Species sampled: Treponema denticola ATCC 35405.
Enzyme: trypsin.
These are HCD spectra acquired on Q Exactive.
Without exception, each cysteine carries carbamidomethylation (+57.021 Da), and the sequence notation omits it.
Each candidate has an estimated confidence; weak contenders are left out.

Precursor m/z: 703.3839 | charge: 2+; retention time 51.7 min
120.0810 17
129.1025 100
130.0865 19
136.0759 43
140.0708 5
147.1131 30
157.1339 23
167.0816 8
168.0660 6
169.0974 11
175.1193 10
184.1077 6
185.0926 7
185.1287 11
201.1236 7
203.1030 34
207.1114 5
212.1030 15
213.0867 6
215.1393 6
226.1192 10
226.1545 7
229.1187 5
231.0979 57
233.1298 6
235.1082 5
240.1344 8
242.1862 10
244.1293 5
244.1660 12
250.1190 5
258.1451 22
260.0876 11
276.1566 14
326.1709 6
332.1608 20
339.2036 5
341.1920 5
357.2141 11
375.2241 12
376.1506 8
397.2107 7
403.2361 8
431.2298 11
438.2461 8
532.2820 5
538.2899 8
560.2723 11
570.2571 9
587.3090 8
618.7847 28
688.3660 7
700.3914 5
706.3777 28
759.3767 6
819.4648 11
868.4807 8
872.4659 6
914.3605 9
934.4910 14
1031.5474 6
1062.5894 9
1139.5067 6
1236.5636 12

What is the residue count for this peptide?
It contains 12 residues.

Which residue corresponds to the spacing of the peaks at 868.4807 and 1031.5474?
The gap amounts to 163.0667; the matching residue is tyrosine (Y) at residue mass 163.0633.

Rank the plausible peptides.
TEIKDLPAYVEK
Chance of being right: 0.99

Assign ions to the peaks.
y(1) at 147.1131; y(2) at 276.1566; y(3) at 375.2241; y(4) at 538.2899; y(6) at 706.3777; y(7) at 819.4648; y(8) at 934.4910; y(9) at 1062.5894; b(2) at 231.0979; b(5) at 587.3090; b(6) at 700.3914; b(8) at 868.4807; b(9) at 1031.5474; y(1)-H2O at 129.1025; y(1)-NH3 at 130.0865; y(2)-H2O at 258.1451; y(3)-H2O at 357.2141; y(6)-H2O at 688.3660; b(2)-H2O at 213.0867; b(3)-H2O at 326.1709; a(2) at 203.1030; internal PA at 169.0974; internal DL-CO at 201.1236; internal DL at 229.1187; internal AY at 235.1082; internal IK at 242.1862; internal KD at 244.1293; internal PAY at 332.1608; internal DLPA at 397.2107; internal PAYV at 431.2298; internal PAYVE at 560.2723; immonium Y at 136.0759
Further peaks fit a co-eluting peptide: SGDFQLFSSPHGK, charge 2, m/z 703.84; its peaks: b(3) at 260.0876; y(3) at 341.1920; y(4) at 438.2461; y(7) at 759.3767; y(8) at 872.4659